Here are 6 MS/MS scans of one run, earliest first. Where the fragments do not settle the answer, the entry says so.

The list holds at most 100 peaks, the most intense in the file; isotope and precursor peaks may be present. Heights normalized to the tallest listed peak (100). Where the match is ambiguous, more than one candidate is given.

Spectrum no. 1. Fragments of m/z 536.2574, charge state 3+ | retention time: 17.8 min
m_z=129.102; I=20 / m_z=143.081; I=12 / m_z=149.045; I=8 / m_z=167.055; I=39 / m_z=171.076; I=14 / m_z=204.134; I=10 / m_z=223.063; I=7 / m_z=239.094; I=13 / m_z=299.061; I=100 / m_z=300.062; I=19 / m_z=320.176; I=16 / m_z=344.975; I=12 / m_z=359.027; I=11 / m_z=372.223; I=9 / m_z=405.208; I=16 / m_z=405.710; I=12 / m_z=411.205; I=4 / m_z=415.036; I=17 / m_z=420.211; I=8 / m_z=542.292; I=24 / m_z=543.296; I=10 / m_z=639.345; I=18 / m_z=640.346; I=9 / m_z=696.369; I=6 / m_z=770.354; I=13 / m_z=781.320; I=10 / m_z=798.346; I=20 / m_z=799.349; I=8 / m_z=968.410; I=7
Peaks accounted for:
204.134: y2
372.223: y4
542.292: y6
639.345: y7
320.176: y7^2+
696.369: y8
405.208: y9^2+
798.346: b9
968.410: b11
129.102: y1-H2O
781.320: b9-NH3
770.354: a9
405.710: y9^2+ 13C
543.296: y6 13C
640.346: y7 13C
799.349: b9 13C
Proposed sequence: NGERGGP[Oxidation]GGP[Oxidation]GPP[Oxidation]GPAGK [35%]
Precursor neutral mass: 1605.750 Da

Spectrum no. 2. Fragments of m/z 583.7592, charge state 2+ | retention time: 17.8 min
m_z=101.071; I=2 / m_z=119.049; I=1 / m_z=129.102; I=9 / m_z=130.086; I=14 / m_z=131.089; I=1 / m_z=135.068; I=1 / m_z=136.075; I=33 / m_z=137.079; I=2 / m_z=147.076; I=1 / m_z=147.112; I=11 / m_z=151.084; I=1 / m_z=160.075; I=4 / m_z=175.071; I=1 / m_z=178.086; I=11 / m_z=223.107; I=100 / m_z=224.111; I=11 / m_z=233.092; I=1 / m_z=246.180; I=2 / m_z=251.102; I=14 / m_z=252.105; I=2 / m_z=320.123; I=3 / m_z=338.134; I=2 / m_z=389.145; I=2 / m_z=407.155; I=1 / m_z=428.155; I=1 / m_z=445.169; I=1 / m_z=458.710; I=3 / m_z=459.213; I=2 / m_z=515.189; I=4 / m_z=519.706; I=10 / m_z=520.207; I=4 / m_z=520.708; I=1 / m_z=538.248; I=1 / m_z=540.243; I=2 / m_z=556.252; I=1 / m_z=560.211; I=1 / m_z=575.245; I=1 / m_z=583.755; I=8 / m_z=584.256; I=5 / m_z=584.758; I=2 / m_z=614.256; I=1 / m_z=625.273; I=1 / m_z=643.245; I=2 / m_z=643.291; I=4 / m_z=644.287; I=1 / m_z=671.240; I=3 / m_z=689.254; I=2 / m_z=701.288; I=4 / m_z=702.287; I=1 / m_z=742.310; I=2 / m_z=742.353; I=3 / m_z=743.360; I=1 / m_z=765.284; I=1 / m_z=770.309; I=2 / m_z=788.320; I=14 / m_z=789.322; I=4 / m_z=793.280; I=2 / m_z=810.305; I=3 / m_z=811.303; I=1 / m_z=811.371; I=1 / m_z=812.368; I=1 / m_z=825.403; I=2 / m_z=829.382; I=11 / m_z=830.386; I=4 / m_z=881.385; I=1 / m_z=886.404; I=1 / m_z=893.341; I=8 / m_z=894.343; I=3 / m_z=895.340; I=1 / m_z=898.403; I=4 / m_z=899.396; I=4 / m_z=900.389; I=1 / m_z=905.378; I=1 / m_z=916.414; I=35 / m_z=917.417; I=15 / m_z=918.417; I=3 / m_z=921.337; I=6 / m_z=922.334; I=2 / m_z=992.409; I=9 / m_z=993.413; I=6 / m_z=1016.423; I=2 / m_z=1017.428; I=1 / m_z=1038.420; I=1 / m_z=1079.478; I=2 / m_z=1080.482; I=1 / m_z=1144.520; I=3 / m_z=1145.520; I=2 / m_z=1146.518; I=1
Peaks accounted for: nothing assigned
Proposed sequence: unidentified
Precursor neutral mass: 1165.504 Da

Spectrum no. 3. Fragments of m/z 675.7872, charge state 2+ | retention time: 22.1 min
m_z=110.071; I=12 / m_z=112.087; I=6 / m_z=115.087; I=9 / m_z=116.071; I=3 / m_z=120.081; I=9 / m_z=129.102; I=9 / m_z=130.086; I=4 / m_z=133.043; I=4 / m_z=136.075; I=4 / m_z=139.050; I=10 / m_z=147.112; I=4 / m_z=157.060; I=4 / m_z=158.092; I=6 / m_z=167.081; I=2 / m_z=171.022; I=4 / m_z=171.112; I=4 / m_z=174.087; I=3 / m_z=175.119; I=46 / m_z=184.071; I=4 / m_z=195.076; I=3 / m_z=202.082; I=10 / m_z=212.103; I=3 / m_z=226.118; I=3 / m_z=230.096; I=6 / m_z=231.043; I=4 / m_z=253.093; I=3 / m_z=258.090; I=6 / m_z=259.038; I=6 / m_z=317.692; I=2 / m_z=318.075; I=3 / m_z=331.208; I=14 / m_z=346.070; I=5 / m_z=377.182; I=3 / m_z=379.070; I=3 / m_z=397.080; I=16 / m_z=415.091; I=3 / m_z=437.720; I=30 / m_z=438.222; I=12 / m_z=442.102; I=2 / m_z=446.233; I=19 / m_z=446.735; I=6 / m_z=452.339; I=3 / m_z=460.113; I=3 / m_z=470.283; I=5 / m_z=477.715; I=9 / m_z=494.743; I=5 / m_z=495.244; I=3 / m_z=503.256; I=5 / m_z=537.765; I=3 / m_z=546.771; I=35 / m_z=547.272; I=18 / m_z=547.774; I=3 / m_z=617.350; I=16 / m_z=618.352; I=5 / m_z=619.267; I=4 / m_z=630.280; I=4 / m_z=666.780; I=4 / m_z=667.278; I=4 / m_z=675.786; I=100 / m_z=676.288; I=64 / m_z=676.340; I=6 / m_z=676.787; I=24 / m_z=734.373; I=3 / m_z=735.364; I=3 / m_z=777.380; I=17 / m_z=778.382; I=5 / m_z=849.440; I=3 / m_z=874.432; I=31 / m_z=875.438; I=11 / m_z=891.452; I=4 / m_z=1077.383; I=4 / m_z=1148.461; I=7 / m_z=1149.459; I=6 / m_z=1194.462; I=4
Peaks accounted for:
175.119: y1
331.208: y3
317.692: y5^2+
891.452: y7
446.233: y7^2+
503.256: y8^2+
546.771: y9^2+
259.038: b2
346.070: b3
460.113: b4
1077.383: b9
158.092: y1-NH3
470.283: y4-NH3
617.350: y5-NH3
777.380: y6-NH3
874.432: y7-NH3
437.720: y7-NH3^2+
494.743: y8-NH3^2+
537.765: y9-H2O^2+
442.102: b4-H2O
231.043: a2
318.075: a3
666.780: prec-H2O^2+
675.786: prec^2+
174.087: int SN-CO
184.071: int SN-H2O
202.082: int SN
212.103: int NP
230.096: int PC[Carbamidomethyl]-CO
258.090: int PC[Carbamidomethyl]
112.087: Imm-R-NH3
120.081: Imm-F
133.043: Imm-C(cam)
438.222: y7-NH3^2+ 13C
446.735: y7^2+ 13C
495.244: y8-NH3^2+ 13C
547.272: y9^2+ 13C
547.774: y9^2+ 13C2
618.352: y5-NH3 13C
667.278: prec-H2O^2+ 13C
676.288: prec^2+ 13C
676.787: prec^2+ 13C2
778.382: y6-NH3 13C
875.438: y7-NH3 13C
Proposed sequence: C[Pyro-carbamidomethyl]DSNPC[Carbamidomethyl]FRGVR [75%]
Precursor neutral mass: 1349.560 Da

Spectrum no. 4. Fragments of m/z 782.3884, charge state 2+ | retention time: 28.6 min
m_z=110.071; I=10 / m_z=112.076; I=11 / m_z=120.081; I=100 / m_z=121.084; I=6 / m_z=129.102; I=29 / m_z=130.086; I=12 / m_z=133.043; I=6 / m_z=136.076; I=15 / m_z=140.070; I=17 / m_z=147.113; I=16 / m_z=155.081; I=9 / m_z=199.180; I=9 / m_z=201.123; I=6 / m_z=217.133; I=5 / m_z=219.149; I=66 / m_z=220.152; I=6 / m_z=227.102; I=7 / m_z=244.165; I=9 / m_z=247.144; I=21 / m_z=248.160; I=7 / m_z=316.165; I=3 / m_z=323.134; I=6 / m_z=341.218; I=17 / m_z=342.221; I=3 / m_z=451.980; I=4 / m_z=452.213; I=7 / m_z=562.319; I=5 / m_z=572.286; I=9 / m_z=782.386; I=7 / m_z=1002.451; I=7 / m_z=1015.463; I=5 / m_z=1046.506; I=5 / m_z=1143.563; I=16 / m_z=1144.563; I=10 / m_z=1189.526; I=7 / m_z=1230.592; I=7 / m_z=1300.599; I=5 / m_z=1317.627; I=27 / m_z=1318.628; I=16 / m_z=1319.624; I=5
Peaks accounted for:
147.113: y1
248.160: y2
562.319: y5
1046.506: y9
1143.563: y10
572.286: y10^2+
1230.592: y11
1317.627: y12
247.144: b2
1002.451: b9
129.102: y1-H2O
130.086: y1-NH3
1300.599: y12-NH3
316.165: b3-H2O
219.149: a2
782.386: prec^2+
201.123: int SL
120.081: Imm-F
121.084: Imm-F 13C
220.152: a2 13C
1144.563: y10 13C
1318.628: y12 13C
1319.624: y12 13C2
Proposed sequence: FVSSPFSLDLSNTK with a sodium ion in place of a proton (+21.982 Da) (unlocalised) [90%]
Protein match: C4a anaphylatoxin (LOC100059239, A0A9L0R7H5)
Position in protein: 362-375
Precursor neutral mass: 1562.762 Da

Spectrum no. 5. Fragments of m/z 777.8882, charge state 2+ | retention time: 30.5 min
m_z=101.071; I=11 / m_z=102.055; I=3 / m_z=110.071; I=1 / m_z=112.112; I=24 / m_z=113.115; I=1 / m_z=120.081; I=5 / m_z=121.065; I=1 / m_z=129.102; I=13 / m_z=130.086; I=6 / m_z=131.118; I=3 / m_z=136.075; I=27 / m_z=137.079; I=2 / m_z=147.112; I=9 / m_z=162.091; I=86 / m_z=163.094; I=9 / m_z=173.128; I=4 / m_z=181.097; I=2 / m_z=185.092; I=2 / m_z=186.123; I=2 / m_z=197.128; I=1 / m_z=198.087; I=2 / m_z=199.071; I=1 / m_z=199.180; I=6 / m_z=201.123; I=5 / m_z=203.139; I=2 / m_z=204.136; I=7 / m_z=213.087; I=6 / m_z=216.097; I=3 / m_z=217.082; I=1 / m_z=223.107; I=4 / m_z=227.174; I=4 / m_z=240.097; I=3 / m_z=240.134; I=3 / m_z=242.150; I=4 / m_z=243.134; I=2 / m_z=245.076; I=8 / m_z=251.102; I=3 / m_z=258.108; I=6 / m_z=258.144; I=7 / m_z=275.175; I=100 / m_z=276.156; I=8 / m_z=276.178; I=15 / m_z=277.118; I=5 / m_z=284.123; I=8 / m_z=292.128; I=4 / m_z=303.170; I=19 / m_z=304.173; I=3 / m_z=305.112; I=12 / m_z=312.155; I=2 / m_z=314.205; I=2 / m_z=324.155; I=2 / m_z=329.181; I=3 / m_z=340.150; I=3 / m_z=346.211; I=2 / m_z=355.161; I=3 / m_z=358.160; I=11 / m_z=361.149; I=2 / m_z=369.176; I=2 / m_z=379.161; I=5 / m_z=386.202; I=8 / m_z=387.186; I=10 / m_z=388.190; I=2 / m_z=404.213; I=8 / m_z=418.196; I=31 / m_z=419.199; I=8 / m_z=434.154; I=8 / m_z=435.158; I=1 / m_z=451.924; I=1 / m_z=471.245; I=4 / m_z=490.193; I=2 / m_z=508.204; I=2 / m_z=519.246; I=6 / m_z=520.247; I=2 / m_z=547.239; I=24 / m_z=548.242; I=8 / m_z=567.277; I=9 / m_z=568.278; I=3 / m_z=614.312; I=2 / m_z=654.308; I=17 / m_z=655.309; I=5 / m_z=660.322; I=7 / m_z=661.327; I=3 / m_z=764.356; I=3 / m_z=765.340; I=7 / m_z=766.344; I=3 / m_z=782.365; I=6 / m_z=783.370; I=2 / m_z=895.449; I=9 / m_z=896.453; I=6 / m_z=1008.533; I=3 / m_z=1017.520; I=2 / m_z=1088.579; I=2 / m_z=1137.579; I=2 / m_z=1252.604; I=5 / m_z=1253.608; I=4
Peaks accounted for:
147.112: y1
276.156: y2
404.213: y3
567.277: y4
654.308: y5
782.365: y6
895.449: y7
1008.533: y8
1137.579: y9
1252.604: y10
303.170: b2
418.196: b3
547.239: b4
660.322: b5
129.102: y1-H2O
130.086: y1-NH3
258.144: y2-H2O
386.202: y3-H2O
387.186: y3-NH3
764.356: y6-H2O
765.340: y6-NH3
112.112: a1
275.175: a2
519.246: a4
198.087: int QS-H2O
199.180: int LL-CO
216.097: int QS
217.082: int DE-CO
223.107: int SY-CO
227.174: int LL
240.097: int QE-H2O
242.150: int LQ
243.134: int EL
245.076: int DE
251.102: int SY
258.108: int QE
292.128: int YQ
329.181: int LQS
340.150: int DEL-H2O
358.160: int DEL
361.149: int QSY-H2O
379.161: int QSY
471.245: int DELL
508.204: int SYQE
101.071: Imm-Q
102.055: Imm-E
136.075: Imm-Y
113.115: a1 13C
137.079: Imm-Y 13C
276.178: a2 13C
304.173: b2 13C
388.190: y3-NH3 13C
419.199: b3 13C
520.247: a4 13C
548.242: b4 13C
568.278: y4 13C
655.309: y5 13C
661.327: b5 13C
766.344: y6-NH3 13C
783.370: y6 13C
896.453: y7 13C
1253.608: y10 13C
Proposed sequence: [Delta:H(2)C(2)]-LYDELLQSYQEK [90%]
Modified residues: an acetaldehyde adduct on the N-terminus
Intensity explained: 73%
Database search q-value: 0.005
Protein match: Clusterin (CLU, Q29482)
Position in protein: 340-351
Precursor neutral mass: 1553.762 Da

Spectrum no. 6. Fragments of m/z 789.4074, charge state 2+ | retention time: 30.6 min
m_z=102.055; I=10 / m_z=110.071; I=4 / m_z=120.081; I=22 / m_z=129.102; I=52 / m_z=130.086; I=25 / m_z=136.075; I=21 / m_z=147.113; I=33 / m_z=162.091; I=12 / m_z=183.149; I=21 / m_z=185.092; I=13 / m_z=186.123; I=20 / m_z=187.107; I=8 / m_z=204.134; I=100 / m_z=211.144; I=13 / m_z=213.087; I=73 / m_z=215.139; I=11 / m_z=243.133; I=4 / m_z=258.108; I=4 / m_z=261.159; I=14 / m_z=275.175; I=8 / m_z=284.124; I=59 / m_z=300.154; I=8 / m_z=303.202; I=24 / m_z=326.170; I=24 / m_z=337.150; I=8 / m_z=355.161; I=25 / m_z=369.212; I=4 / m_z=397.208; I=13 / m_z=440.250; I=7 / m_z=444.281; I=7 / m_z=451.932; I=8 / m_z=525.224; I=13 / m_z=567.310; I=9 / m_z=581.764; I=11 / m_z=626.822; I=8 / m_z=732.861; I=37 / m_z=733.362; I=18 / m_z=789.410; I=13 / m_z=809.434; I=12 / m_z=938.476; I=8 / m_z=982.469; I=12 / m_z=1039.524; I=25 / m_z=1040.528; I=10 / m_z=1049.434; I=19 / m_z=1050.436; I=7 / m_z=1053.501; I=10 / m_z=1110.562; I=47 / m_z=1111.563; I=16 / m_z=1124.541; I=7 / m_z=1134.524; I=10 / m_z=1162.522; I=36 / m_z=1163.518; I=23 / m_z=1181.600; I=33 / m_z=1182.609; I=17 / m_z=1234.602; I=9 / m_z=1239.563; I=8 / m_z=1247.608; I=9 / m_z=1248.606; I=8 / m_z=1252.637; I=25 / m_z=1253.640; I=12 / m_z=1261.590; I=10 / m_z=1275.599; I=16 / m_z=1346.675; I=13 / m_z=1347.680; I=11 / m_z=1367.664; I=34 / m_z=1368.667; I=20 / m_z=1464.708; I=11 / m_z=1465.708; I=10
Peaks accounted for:
147.113: y1
204.134: y2
303.202: y3
567.310: y5
809.434: y7
938.476: y8
1039.524: y9
1110.562: y10
1181.600: y11
1252.637: y12
626.822: y12^2+
1367.664: y13
1464.708: y14
732.861: y14^2+
211.144: b2
326.170: b3
397.208: b4
1162.522: b11
1275.599: b12
129.102: y1-H2O
130.086: y1-NH3
186.123: y2-H2O
187.107: y2-NH3
183.149: a2
369.212: a4
1134.524: a11
1247.608: a12
185.092: int PD-CO
213.087: int PD
215.139: int EL-CO
243.133: int EL
258.108: int DAA
284.124: int PDA
355.161: int PDAA
102.055: Imm-E
733.362: y14^2+ 13C
1040.528: y9 13C
1111.563: y10 13C
1163.518: b11 13C
1182.609: y11 13C
1248.606: a12 13C
1253.640: y12 13C
1368.667: y13 13C
1465.708: y14 13C
Proposed sequence: LPDAAATELEELVGK and a sodium ion in place of a proton (+21.982 Da), position not fixed by the fragments [90%]
Protein match: Vitamin D-binding protein (GC, F6T0P6)
Position in protein: 444-458
Precursor neutral mass: 1576.800 Da

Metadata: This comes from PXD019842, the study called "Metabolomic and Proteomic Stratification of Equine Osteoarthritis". Sample from Equus caballus. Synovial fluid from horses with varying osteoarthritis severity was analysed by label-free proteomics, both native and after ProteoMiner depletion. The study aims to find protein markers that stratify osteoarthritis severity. The sample: material: synovial fluid; extract: ProteoMiner depleted. Protein digestion was performed with trypsin. Which instrument? Q Exactive.